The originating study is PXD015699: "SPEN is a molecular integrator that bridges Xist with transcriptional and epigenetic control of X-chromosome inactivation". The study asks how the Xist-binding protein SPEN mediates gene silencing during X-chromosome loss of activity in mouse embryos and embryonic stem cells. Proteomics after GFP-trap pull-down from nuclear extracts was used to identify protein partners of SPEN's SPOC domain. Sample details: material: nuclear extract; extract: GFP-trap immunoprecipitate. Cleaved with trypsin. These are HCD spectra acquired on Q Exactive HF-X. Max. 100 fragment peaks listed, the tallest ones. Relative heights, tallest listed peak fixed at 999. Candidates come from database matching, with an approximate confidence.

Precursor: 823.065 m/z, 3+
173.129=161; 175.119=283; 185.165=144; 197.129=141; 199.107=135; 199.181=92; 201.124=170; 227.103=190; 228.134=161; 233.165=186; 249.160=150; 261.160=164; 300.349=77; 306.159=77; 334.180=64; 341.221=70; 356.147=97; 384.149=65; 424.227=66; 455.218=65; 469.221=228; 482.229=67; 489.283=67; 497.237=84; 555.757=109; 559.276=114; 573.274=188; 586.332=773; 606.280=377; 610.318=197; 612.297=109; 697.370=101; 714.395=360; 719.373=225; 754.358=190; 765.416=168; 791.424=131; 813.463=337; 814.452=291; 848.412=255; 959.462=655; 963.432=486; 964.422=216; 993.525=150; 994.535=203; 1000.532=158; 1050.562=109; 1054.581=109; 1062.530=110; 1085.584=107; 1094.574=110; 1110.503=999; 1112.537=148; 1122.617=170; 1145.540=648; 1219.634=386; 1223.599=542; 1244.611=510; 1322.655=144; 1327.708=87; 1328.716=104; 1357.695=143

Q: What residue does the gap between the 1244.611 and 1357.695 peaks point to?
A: Peak-to-peak difference 113.084; matches leucine or isoleucine (L/I), residue mass 113.084.

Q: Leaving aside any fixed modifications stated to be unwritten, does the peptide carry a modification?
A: Modifications to report: none.

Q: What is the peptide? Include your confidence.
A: GSEVMREVAWVIFDEIHYMR (0.98)

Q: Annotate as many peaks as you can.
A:
y1+ 175.119
internal IF-CO 233.165
internal IF 261.160
y2+ 306.159
y3+ 469.221
y8++ 555.757
b10++ 573.274
y4+ 606.280
y9++ 612.297
y5+ 719.373
y6+ 848.412
b9+ 959.462
y7+ 963.432
y8+ 1110.503
b10+ 1145.540
y9+ 1223.599
b11+ 1244.611
y10+ 1322.655
b12+ 1357.695

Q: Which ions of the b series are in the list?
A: b9, b10, b11 and b12.